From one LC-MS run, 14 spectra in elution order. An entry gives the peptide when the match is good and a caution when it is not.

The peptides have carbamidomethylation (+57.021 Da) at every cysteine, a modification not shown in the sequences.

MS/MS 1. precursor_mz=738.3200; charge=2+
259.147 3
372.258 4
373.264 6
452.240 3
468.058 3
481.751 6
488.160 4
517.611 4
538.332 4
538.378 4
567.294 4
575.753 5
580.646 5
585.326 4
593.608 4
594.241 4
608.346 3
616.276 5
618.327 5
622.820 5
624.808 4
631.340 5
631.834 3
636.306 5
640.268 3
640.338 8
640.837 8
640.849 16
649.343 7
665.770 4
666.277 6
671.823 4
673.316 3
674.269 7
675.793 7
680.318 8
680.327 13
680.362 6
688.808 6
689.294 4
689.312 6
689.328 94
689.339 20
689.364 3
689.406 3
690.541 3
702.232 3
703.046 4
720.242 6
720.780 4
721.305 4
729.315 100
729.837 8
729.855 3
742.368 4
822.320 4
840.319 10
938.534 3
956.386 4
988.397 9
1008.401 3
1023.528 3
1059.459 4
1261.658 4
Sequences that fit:
1. ETGQTRS(+79.97)PS(+79.97)PKK - 75%
2. ET(+79.97)GQTRSPS(+79.97)PKK - 15%
3. ETGQT(+79.97)RSPS(+79.97)PKK - 10%
Same sequence; the site is what is uncertain.
Source protein: Pre-mRNA-splicing factor CWC25 homolog (CWC25, Q9NXE8) | Residues: 310-321 | Measured neutral mass: 1474.625 Da
Peak identities (best match): 372.258 -> y3, 481.751 -> y8-H3PO4^2, 538.332 -> y5-H3PO4, 616.276 -> b11-H3PO4^2, 624.808 -> y11-H3PO4^2, 636.306 -> y5, 673.316 -> b6, 689.328 -> precursor-H3PO4^2, 729.315 -> precursor-H2O^2, 822.320 -> b7-H2O, 840.319 -> b7

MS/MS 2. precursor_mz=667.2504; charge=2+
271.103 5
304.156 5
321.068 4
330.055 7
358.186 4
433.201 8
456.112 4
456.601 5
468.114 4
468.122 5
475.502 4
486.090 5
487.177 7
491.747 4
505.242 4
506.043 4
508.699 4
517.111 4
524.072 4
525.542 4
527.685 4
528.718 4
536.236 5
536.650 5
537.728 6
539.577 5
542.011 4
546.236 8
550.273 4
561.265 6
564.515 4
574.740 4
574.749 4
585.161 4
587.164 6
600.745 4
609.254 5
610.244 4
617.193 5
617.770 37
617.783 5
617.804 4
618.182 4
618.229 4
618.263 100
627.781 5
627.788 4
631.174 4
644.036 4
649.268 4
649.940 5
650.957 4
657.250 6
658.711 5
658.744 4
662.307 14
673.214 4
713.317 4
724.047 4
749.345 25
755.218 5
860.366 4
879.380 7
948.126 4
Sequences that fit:
1. SGSGS(+79.97)ESTGAEER - 55%
2. SGS(+79.97)GSESTGAEER - 40%
Same sequence; the site is what is uncertain.
Source protein: E3 ubiquitin-protein ligase TRIP12 (TRIP12, Q14669) | Residues: 159-171 | Measured neutral mass: 1332.486 Da
Peak identities (best match): 271.103 -> b4-H2O, 304.156 -> y2, 433.201 -> y3, 456.112 -> b5, 487.177 -> b6-H3PO4, 546.236 -> y11-H3PO4^2, 561.265 -> y5, 574.740 -> y12-H3PO4^2, 585.161 -> b6, 618.263 -> precursor-H3PO4^2, 658.744 -> precursor-NH3^2, 662.307 -> y6, 749.345 -> y7, 755.218 -> b8-H2O, 860.366 -> y8-H2O

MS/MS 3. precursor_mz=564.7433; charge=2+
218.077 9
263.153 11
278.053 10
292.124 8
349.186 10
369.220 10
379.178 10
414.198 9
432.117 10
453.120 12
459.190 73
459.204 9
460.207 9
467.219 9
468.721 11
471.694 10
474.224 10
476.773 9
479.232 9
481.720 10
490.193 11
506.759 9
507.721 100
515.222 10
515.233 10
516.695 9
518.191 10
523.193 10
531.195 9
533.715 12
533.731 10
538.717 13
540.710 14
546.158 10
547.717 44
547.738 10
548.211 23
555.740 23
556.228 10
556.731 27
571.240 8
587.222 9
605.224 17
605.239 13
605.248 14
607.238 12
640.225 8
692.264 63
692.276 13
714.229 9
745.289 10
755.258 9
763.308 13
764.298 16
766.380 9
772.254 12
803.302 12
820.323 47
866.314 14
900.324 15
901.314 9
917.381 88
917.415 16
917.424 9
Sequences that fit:
1. NPPGASTY(+79.97)NK - 99%
Error: +6.4 ppm | Source protein: Heterogeneous nuclear ribonucleoprotein U-like protein 1 (HNRNPUL1, Q9BUJ2) | Residues: 722-731 | Measured neutral mass: 1127.472 Da
Peak identities: 292.124 -> b3-NH3, 414.198 -> internal PGAST, 432.117 -> internal STY(+79.97), 459.190 -> y8^2, 507.721 -> y9^2, 546.158 -> internal STY(+79.97)N, 555.740 -> precursor-H2O^2, 556.228 -> precursor-NH3^2, 587.222 -> y4-H2O, 605.239 -> y4, 692.264 -> y5, 745.289 -> y6-H2O, 763.308 -> y6, 803.302 -> y7-NH3, 820.323 -> y7, 917.381 -> y8

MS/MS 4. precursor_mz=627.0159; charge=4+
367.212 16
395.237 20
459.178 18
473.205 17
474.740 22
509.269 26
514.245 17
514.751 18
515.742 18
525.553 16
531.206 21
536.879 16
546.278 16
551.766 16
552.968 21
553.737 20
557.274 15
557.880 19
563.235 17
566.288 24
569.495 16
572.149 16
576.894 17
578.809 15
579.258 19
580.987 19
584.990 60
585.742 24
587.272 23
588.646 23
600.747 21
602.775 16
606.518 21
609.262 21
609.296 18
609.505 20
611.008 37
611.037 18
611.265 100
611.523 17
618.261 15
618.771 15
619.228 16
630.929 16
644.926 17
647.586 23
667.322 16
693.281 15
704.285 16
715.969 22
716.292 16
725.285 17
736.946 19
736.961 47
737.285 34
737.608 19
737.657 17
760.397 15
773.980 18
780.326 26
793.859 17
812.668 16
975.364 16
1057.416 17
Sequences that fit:
1. APKPDGPGGGPGGSHM(+15.99)GGNY(+79.97)GDDRR - 80%
2. APKPDGPGGGPGGS(+79.97)HM(+15.99)GGNYGDDRR - 5%
Same sequence; the site is what is uncertain.
Source protein: RNA-binding protein FUS (FUS, P35637) | Residues: 449-473 | Measured neutral mass: 2504.034 Da
Peak identities (best match): 509.269 -> b5, 514.245 -> b13-H2O^2, 514.751 -> b13-NH3^2, 552.968 -> y22^4, 557.880 -> y15^3, 566.288 -> b6, 576.894 -> y16^3, 584.990 -> y23^4, 611.008 -> precursor-CH4SO^4, 736.961 -> y22^3, 975.364 -> y7

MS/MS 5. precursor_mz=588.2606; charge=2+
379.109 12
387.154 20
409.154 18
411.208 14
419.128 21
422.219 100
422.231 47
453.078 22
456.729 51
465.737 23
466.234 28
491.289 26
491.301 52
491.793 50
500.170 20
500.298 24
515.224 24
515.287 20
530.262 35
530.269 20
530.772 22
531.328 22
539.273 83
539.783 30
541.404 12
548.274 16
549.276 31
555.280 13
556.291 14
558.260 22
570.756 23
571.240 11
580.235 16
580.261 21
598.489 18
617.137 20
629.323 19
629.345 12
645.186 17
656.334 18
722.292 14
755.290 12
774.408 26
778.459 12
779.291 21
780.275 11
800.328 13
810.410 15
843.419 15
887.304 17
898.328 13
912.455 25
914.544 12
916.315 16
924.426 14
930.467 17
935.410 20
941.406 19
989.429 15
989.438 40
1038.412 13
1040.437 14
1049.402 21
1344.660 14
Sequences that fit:
1. FSS(+79.97)QDDRLK - 99%
Error: +4.0 ppm | Source protein: Arginine/serine-rich protein PNISR (PNISR, Q8TF01) | Residues: 704-712 | Measured neutral mass: 1174.507 Da
Peak identities: 422.219 -> y7-H3PO4^2, 465.737 -> y8-H3PO4^2, 531.328 -> y4, 539.273 -> precursor-H3PO4^2, 629.323 -> y5-NH3, 645.186 -> b5, 774.408 -> y6, 916.315 -> b7, 930.467 -> y8-H3PO4, 941.406 -> y7

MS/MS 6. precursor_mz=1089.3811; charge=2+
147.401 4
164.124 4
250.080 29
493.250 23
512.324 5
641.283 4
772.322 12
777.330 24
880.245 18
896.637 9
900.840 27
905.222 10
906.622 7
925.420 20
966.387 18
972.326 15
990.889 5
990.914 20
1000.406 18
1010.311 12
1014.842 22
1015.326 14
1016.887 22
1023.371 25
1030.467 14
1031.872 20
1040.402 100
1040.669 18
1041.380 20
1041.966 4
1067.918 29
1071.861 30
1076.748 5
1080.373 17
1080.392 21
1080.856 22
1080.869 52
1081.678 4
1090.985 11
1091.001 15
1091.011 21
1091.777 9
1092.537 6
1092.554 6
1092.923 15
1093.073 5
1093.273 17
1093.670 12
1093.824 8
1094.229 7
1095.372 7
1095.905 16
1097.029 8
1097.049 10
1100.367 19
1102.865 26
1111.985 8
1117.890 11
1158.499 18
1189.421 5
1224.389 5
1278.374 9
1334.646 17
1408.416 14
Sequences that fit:
1. Y(+79.97)AKESLKEEDES(+79.97)DDDNM - 60%
2. YAKES(+79.97)LKEEDES(+79.97)DDDNM - 30%
Same sequence; the site is what is uncertain.
Source protein: Proteasome subunit alpha type-3 (PSMA3, P25788) | Residues: 239-255 | Measured neutral mass: 2176.748 Da
Peak identities (best match): 772.322 -> b6, 905.222 -> y7, 1014.842 -> b16^2, 1040.402 -> precursor-H3PO4^2, 1080.373 -> precursor-H2O^2, 1080.869 -> precursor-NH3^2, 1158.499 -> b9

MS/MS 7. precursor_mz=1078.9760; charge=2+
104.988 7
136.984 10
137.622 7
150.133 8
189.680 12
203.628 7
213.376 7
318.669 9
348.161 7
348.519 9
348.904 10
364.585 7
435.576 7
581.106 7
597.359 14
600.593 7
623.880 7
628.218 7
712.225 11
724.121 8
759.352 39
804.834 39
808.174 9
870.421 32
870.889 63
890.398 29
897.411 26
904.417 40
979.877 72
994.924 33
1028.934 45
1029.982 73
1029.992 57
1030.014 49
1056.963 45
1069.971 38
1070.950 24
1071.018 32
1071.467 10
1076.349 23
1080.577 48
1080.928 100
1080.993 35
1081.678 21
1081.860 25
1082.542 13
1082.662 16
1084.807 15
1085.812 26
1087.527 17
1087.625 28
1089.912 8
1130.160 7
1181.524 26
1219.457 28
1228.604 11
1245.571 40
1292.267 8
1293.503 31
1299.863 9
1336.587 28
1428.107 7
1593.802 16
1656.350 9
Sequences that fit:
1. TESVTSGPMSPEGSPSKS(+79.97)PSK - 40%
2. TESVTSGPMSPEGSPSKSPS(+79.97)K - 35%
3. TESVTSGPMSPEGSPS(+79.97)KSPSK - 10%
4. something else - 15%
Same sequence; the site is what is uncertain.
Source protein: Beta-adducin (ADD2, P35612) | Residues: 684-704 | Measured neutral mass: 2155.937 Da
Peak identities (best match): 759.352 -> b8, 870.889 -> y17^2, 890.398 -> b9, 897.411 -> y8, 1029.982 -> precursor-H3PO4^2, 1069.971 -> precursor-H2O^2, 1082.542 -> y11-H3PO4

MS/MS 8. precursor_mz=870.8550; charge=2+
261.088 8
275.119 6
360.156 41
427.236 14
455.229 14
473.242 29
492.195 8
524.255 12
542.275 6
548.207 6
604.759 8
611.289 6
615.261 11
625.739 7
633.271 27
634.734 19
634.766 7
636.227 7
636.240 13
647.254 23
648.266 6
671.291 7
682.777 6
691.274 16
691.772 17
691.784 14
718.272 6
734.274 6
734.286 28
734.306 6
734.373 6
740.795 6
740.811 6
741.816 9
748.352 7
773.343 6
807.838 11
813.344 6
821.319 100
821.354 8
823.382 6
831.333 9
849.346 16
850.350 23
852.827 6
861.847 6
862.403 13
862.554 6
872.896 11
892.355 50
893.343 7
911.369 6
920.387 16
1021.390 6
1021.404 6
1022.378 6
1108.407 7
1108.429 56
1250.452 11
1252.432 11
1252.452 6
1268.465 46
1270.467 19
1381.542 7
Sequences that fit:
1. EMVICSEASSTY(+79.97)QR - 99%
Error: +3.4 ppm | Source protein: Transcriptional repressor NF-X1 (NFX1, Q12986) | Residues: 897-910 | Measured neutral mass: 1739.695 Da
Peak identities: 261.088 -> b2, 360.156 -> b3, 455.229 -> b4-H2O, 473.242 -> b4, 615.261 -> b5-H2O, 633.271 -> b5, 634.734 -> y10^2, 647.254 -> y4, 691.274 -> y11^2, 691.772 -> y11^2 iso1, 734.286 -> y5, 740.811 -> y12^2, 821.319 -> y6, 821.354 -> a7, 831.333 -> b7-H2O, 849.346 -> b7, 861.847 -> precursor-H2O^2, 892.355 -> y7, 920.387 -> b8, 1021.404 -> y8, 1108.429 -> y9, 1250.452 -> y10-H2O, 1268.465 -> y10, 1381.542 -> y11

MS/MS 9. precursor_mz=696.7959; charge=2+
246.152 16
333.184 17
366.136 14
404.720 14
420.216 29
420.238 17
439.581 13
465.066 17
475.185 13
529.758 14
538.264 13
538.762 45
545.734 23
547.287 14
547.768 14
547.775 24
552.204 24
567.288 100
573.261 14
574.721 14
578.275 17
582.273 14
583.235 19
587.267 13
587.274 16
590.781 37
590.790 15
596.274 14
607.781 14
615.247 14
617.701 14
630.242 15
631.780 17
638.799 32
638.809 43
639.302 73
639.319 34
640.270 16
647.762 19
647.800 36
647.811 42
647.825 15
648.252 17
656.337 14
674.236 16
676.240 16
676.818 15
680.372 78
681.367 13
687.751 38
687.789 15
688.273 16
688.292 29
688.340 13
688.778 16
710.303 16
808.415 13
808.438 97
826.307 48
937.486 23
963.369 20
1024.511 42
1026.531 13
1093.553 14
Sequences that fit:
1. NSS(+79.97)SEQLFSSAR - 50%
2. NS(+79.97)SSEQLFSSAR - 50%
Same sequence; the site is what is uncertain.
Source protein: Cell division cycle-associated 7-like protein (CDCA7L, Q96GN5) | Residues: 160-171 | Measured neutral mass: 1391.577 Da
Peak identities (best match): 246.152 -> y2, 333.184 -> y3, 404.720 -> y7^2, 420.216 -> y4, 567.288 -> y5, 590.781 -> y11-H3PO4^2, 615.247 -> b6-H3PO4, 647.800 -> precursor-H3PO4^2, 680.372 -> y6, 687.789 -> precursor-H2O^2, 688.273 -> precursor-NH3^2, 688.778 -> precursor-NH3^2 iso1, 808.438 -> y7, 826.307 -> b7, 937.486 -> y8, 1024.511 -> y9

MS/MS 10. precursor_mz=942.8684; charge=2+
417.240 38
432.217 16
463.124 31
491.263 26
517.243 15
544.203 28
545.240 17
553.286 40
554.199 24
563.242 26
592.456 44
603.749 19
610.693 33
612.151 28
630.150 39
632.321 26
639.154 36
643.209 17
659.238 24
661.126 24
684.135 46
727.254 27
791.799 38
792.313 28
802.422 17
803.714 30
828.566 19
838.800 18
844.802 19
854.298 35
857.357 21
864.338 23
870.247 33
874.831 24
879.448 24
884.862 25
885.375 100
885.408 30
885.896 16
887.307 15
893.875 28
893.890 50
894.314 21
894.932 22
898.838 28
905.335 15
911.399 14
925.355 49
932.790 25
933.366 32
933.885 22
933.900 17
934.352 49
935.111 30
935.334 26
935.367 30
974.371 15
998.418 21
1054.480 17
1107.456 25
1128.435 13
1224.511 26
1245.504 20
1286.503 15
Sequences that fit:
1. TGFSTS(+79.97)PESPY(+79.97)THWK - 15%
2. TGFS(+79.97)TSPESPY(+79.97)THWK - 10%
3. TGFSTS(+79.97)PESPYT(+79.97)HWK - 5%
4. TGFS(+79.97)TSPESPYT(+79.97)HWK - 5%
5. something else - 65%
Same sequence; the site is what is uncertain.
Measured neutral mass: 1883.722 Da
Peak identities (best match): 553.286 -> y4-H2O, 563.242 -> b6-H3PO4, 603.749 -> y9-H2O^2, 643.209 -> b6-H2O, 887.307 -> b8, 893.875 -> precursor-H3PO4^2, 911.399 -> y6, 934.352 -> precursor-NH3^2, 998.418 -> y7, 1224.511 -> y9

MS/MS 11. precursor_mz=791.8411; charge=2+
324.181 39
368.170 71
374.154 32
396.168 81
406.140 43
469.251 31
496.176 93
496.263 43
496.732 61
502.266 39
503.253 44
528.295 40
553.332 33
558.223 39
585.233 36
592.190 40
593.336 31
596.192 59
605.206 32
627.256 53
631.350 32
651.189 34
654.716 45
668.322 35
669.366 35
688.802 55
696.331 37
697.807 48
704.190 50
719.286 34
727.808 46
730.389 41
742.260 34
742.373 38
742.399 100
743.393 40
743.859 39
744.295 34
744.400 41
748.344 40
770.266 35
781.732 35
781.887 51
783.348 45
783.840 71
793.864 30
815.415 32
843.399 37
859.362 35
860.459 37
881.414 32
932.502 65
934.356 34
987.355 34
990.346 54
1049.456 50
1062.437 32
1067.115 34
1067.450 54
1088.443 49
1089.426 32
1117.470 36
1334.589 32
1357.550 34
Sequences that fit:
1. (-17.03)-QHFVY(+79.97)DHVFAEK - 99%
Error: +1.5 ppm | Source protein: Cerebellar degeneration-related protein 2 (CDR2, Q01850) | Residues: 169-180 | Measured neutral mass: 1581.668 Da
Peak identities: 368.170 -> a3, 396.168 -> b3, 593.336 -> y5, 727.808 -> y11-NH3^2, 730.389 -> y6, 990.346 -> b7, 1088.443 -> y8, 1089.426 -> b8, 1334.589 -> y10

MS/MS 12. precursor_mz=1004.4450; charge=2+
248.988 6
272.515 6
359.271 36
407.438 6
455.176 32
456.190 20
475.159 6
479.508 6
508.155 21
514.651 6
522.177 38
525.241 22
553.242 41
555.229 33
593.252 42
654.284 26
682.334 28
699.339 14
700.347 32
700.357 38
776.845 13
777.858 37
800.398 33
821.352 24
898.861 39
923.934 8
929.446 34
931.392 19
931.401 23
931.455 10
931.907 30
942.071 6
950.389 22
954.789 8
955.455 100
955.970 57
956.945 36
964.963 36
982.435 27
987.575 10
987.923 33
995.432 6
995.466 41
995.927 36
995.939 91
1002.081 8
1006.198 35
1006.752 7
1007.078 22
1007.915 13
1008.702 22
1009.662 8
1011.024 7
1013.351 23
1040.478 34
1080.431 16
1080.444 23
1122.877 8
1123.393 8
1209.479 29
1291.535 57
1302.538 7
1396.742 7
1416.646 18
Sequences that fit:
1. VIY(+79.97)HLDEEETPY(+79.97)LVK - 99%
Error: +3.7 ppm | Source protein: Segment polarity protein dishevelled homolog DVL-2 (DVL2, O14641) | Residues: 16-30 | Measured neutral mass: 2006.875 Da
Peak identities: 359.271 -> y3, 456.190 -> b3, 553.242 -> internal PY(+79.97)LV, 593.252 -> b4, 682.334 -> y5-NH3, 699.339 -> y5, 776.845 -> y12^2, 800.398 -> y6, 821.352 -> b6, 929.446 -> y7, 931.392 -> b14^2, 950.389 -> b7, 955.455 -> precursor-H3PO4^2, 995.432 -> precursor-H2O^2, 995.927 -> precursor-NH3^2, 1040.478 -> y8-H2O, 1291.535 -> b10-H2O, 1302.538 -> y10

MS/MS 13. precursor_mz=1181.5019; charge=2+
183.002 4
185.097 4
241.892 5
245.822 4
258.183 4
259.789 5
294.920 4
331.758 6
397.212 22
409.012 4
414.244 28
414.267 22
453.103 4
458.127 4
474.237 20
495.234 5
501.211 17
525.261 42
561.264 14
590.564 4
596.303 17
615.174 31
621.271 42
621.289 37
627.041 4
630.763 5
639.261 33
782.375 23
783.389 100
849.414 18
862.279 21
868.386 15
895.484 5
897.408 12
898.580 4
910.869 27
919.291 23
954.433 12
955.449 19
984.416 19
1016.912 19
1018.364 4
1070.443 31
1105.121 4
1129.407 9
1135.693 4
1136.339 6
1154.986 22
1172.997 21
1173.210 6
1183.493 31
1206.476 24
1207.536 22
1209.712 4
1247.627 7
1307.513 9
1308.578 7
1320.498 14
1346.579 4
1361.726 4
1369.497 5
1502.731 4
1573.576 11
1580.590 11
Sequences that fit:
1. (-17.03)-QITAQAWDGTTDY(+79.97)QVEETSR - 85%
2. something else - 15%
Error: +4.0 ppm | Source protein: 17S U2 SnRNP complex component HTATSF1 (HTATSF1, O43719) | Residues: 341-360 | Measured neutral mass: 2360.989 Da
Peak identities: 397.212 -> b4, 474.237 -> y4-H2O, 501.211 -> internal QAWD, 525.261 -> b5, 596.303 -> b6, 621.289 -> y5, 782.375 -> b7, 897.408 -> b8, 910.869 -> y15-NH3^2, 954.433 -> b9, 1172.997 -> precursor-NH3^2, 1206.476 -> y9, 1307.513 -> y10, 1580.590 -> y13

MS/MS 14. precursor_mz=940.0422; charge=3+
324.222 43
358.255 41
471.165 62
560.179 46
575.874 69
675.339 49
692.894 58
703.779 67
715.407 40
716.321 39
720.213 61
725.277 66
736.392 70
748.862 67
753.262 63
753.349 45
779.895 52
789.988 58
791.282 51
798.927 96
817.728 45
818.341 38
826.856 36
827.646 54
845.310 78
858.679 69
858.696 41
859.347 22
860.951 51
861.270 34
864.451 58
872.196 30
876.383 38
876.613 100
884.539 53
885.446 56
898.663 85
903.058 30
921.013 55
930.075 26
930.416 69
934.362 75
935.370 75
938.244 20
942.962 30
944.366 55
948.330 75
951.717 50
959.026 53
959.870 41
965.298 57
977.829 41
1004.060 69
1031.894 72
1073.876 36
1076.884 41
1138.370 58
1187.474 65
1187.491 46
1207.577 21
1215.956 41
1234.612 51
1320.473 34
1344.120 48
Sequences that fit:
1. DEAEDY(+79.97)Y(+79.97)DVITHPMDFQTVQNK - 60%
2. something else - 40%
Measured neutral mass: 2817.105 Da
Peak identities: 560.179 -> b5, 779.895 -> y13^2, 858.679 -> y20^3, 864.451 -> y7, 934.362 -> precursor-NH3^3, 977.829 -> b15^2, 1187.474 -> y18^2, 1207.577 -> y10

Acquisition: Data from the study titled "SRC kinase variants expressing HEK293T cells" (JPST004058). The biological material was derived from Homo sapiens. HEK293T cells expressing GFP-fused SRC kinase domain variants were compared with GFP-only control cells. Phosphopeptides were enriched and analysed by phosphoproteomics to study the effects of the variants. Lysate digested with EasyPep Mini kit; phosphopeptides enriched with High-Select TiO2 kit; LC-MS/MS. The sample: strain: HEK293T; material: cell lysate; extract: TiO2 phosphopeptide enrichment. For digestion, trypsin was used.